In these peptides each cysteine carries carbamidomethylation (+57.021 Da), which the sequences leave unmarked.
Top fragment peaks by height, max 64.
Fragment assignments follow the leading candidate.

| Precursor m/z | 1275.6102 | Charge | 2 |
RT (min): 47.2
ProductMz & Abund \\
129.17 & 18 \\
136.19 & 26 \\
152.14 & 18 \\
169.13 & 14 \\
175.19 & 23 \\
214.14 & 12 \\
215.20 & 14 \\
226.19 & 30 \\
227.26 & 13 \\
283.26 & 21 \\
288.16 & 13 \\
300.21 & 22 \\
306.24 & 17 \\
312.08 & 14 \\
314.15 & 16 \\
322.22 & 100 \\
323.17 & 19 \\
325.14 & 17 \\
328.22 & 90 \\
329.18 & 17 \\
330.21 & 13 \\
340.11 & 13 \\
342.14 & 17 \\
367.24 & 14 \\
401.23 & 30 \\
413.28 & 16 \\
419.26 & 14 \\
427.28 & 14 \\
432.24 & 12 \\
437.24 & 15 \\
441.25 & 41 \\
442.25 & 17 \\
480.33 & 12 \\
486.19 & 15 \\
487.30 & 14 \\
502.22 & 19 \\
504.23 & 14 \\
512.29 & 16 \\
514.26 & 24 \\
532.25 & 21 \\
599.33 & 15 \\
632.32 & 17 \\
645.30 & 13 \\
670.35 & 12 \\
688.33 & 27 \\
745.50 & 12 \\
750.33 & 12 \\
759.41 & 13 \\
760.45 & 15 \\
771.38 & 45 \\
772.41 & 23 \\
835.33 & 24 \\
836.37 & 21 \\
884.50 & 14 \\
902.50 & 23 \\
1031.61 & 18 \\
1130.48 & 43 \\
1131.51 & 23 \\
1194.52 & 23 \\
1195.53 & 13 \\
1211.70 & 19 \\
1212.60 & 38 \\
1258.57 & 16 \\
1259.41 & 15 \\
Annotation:
175.19  y1
322.22  y2
437.24  y3
1258.57  y10
215.20  b2
328.22  b3
441.25  b4
419.26  y3-H2O
750.33  b7-H2O
300.21  a3
413.28  a4
512.29  a5
442.25  b4 isotope
1259.41  y10 isotope
Peptide call: VDILVNNAGGGGPKPFDM(ox)PM(ox)ADFR 0.90
Calculated mass: 2549.2043 Da | Error: +0.6 ppm | Matched intensity: 30% | Cleavages seen: 7 of 23 | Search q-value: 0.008 | Source protein: 7alpha-hydroxysteroid dehydrogenase (hdhA, P0AET9) | Protein's organism: Escherichia coli | Measured neutral mass: 2549.206 Da | Order not shown by the fragments: V1-D2, V5-K14, P15-A21

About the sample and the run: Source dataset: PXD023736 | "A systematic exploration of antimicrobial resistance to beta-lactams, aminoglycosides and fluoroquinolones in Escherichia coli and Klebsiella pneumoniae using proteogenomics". The analysed material came from Escherichia coli. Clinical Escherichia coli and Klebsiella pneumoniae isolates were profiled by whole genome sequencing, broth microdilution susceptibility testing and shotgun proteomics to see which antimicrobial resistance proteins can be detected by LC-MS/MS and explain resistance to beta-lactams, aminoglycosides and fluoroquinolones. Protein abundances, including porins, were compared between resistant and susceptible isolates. The sample: material: cell pellet; medium: Mueller-Hinton II broth; time: overnight culture. The peptides come from proteins digested with trypsin. Mass spectrometer: Orbitrap Fusion Lumos. Fragmentation method: HCD. Fragment m/z values are accurate only to about 0.5.